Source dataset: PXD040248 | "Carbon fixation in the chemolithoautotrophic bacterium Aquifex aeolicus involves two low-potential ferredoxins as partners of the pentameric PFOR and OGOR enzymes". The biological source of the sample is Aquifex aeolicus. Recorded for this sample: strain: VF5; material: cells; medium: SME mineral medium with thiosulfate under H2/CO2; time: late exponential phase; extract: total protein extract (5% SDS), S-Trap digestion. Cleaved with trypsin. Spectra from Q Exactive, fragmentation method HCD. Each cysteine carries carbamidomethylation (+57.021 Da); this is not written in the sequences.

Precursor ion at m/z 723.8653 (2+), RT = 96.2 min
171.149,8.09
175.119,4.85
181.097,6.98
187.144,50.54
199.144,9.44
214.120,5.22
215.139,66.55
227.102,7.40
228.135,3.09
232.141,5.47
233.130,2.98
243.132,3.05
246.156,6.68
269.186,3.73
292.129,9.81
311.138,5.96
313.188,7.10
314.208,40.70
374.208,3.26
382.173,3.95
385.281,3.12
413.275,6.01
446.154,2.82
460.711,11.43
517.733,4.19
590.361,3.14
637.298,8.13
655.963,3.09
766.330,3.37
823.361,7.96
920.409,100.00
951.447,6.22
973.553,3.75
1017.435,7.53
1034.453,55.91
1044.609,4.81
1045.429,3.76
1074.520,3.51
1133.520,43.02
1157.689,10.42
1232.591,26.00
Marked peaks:
| m/z | ion |
|---|---|
| 175.119 | y(1)+ |
| 232.141 | y(2)+ |
| 637.298 | y(5)+ |
| 766.330 | y(6)+ |
| 823.361 | y(7)+ |
| 920.409 | y(8)+ |
| 460.711 | y(8)++ |
| 1034.453 | y(9)+ |
| 517.733 | y(9)++ |
| 1133.520 | y(10)+ |
| 1232.591 | y(11)+ |
| 215.139 | b(2)+ |
| 314.208 | b(3)+ |
| 413.275 | b(4)+ |
| 1017.435 | y(9)-NH3+ |
| 187.144 | a(2)+ |
| 385.281 | a(4)+ |
| 171.149 | internal VV-CO |
| 199.144 | internal VV |
| 214.120 | internal VN |
| 313.188 | internal VVN |
Peptide: TIVVNPGEFEEGR 99%
PTMs: none; Molecular formula: C63H99N17O22; Theoretical neutral mass: 1445.7151 Da; Precursor neutral mass: 1445.716 Da; Peptide ends: one end was not made by the enzyme; Order taken from the database: T1-I2, F9-E11